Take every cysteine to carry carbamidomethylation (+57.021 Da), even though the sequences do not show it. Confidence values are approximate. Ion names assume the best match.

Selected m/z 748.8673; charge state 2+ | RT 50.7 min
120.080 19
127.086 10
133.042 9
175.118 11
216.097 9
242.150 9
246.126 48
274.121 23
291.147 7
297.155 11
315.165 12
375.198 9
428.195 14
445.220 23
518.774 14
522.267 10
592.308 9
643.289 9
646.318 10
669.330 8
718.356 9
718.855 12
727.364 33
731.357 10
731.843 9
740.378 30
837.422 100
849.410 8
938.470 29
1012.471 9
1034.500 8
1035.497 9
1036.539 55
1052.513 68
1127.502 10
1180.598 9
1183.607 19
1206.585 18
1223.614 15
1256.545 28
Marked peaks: 175.118 -> y1+ +R, 375.198 -> y3+ +AE, 522.267 -> y4+ +F, 669.330 -> y5+ +F, 837.422 -> y7+ +PA, 938.470 -> y8+ +T, 1052.513 -> y9+ +N, 1223.614 -> y10+ +K[Carbamyl], 274.121 -> b2+ +CL, 445.220 -> b3+ +K[Carbamyl], 1034.500 -> y9-H2O+, 1206.585 -> y10-NH3+, 428.195 -> b3-NH3+, 643.289 -> b5-NH3+, 133.042 -> a1+, 246.126 -> a2+, 216.097 -> internal NT, 120.080 -> immonium F, 1035.497 -> y9-H2O+ M+1
Likeliest peptide: CLK[Carbamyl]NTPAFFAER [highly likely, 90%]
Modified residues: carbamylation on K3 | Molecular formula: C66H101N19O19S | Monoisotopic mass: 1495.7242 Da | Precursor error: -2.8 ppm | Matched intensity: 58% | Protein's organism: Homo sapiens | Order taken from the database: C1-L2, P6-A7, A10-E11

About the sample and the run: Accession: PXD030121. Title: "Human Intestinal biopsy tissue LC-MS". organism=Homo sapiens. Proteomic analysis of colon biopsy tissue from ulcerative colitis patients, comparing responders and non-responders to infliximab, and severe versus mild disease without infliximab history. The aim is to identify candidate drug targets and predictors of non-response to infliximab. Recorded for this sample: material: colon biopsy tissue; clinical group: severe ulcerative colitis; treatment: none (no infliximab history). The digesting enzyme was trypsin. Fragment spectra were generated by HCD and measured on Orbitrap Exploris 480.